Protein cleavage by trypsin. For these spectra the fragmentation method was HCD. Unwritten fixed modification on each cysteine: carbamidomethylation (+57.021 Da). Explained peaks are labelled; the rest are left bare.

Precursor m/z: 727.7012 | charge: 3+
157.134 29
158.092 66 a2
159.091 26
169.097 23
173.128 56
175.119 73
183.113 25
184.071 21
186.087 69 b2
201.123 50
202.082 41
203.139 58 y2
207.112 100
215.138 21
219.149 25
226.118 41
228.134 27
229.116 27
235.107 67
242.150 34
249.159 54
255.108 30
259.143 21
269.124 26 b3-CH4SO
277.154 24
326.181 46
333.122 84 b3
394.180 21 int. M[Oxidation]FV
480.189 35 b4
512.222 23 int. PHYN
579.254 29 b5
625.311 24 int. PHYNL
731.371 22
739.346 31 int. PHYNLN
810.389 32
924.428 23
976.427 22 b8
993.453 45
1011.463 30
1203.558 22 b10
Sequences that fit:
* NAM[Oxidation]FVPHYNLNANSIIYAL - possible
* NAM[Oxidation]FVPHYNLNANSILYAL - possible
The sequence fits with Ile and with Leu.
Observed mass: 2180.082 Da